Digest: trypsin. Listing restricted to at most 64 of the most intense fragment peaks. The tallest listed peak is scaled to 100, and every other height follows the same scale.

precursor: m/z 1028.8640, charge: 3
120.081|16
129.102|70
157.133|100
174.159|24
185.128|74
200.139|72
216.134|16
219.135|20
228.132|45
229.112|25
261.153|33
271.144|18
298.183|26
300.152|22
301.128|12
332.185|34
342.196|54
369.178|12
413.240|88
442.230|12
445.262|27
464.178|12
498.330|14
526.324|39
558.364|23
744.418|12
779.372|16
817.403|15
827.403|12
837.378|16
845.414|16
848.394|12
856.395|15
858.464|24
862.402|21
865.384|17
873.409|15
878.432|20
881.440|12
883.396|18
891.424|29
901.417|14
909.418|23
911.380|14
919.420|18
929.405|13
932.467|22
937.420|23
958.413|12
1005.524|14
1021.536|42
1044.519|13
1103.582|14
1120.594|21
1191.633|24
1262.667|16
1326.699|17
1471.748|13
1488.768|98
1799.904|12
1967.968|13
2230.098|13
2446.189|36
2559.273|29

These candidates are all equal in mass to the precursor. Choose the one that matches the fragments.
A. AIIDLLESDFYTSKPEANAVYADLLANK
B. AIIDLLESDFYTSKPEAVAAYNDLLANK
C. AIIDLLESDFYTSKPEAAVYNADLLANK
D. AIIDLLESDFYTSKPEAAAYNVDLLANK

The answer is C.

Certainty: 0.99
Peak identities: 120.08: imm. F | 129.10: y1-H2O+ | 157.13: a2+ | 185.13: b2+ | 216.13: internal SK | 261.15: y2+ | 369.18: internal PEAA | 413.24: b4+ | 442.23: internal SKPE | 464.18: internal YNAD | 498.33: a5+ | 526.32: b5+ | 558.36: y5+ | 744.42: y7+ | 858.46: y8+ | 1021.54: y9+ | 1103.58: y10-NH3+ | 1120.59: y10+ | 1191.63: y11+ | 1262.67: y12+ | 1471.75: y14-NH3+ | 1488.77: y14+ | 1967.97: y18+ | 2230.10: y20+ | 2446.19: y22+ | 2559.27: y23+